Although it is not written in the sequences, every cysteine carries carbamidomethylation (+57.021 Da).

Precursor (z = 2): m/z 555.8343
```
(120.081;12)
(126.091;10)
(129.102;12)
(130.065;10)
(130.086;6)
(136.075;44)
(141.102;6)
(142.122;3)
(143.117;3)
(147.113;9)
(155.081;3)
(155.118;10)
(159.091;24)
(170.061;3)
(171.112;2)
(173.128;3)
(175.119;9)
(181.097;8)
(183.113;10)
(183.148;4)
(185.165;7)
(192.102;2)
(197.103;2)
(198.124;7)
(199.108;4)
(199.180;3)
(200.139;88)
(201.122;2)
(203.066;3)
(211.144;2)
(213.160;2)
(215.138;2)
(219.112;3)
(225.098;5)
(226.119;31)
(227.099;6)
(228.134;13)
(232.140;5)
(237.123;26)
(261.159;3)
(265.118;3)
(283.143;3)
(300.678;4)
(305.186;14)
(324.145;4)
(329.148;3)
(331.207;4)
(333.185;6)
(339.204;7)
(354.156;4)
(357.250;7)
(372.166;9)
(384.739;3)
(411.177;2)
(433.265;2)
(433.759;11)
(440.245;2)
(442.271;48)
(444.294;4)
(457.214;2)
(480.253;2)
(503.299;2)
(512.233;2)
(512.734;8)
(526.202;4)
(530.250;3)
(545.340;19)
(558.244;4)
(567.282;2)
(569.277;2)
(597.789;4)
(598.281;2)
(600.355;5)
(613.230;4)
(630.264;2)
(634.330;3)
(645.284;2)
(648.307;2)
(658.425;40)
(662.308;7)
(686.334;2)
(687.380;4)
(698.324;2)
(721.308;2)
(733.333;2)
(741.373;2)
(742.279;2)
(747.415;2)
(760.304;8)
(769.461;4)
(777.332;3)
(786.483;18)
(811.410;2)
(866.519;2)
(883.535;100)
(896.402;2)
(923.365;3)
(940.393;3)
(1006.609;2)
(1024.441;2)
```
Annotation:
m/z 175.12: y1
m/z 232.14: y2
m/z 331.21: y3
m/z 444.29: y4
m/z 545.34: y5
m/z 658.43: y6
m/z 786.48: y7
m/z 883.54: y8
m/z 442.27: y8++
m/z 228.13: b2
m/z 769.46: y7-NH3
m/z 384.74: y7-H2O++
m/z 433.27: y8-H2O++
m/z 433.76: y8-NH3++
m/z 200.14: a2
m/z 183.15: int. IP-CO
m/z 185.17: int. LV-CO
m/z 198.12: int. PQ-CO
m/z 211.14: int. IP
m/z 213.16: int. LV
m/z 215.14: int. LT
m/z 226.12: int. PQ
m/z 339.20: int. IPQ
Top candidate: NIPQLTLVGR
How sure: near certain
Molecular formula: C49H87N15O14 | Theoretical neutral mass: 1109.6557 Da | Precursor mass error: -1.5 ppm | Bonds covered: 8 of 9 | From protein: Apolipoprotein Ba (apoba, A0A8C4DSJ0) | Residues: 1090-1099

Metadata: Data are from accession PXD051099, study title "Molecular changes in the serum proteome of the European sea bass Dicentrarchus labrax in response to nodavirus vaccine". Source species: Dicentrarchus labrax. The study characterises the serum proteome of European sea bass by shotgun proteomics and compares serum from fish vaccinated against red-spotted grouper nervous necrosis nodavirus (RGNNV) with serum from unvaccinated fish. Conditions of this sample: material: blood serum. The enzyme used for digestion was trypsin. Spectrometer: Orbitrap Exploris 480.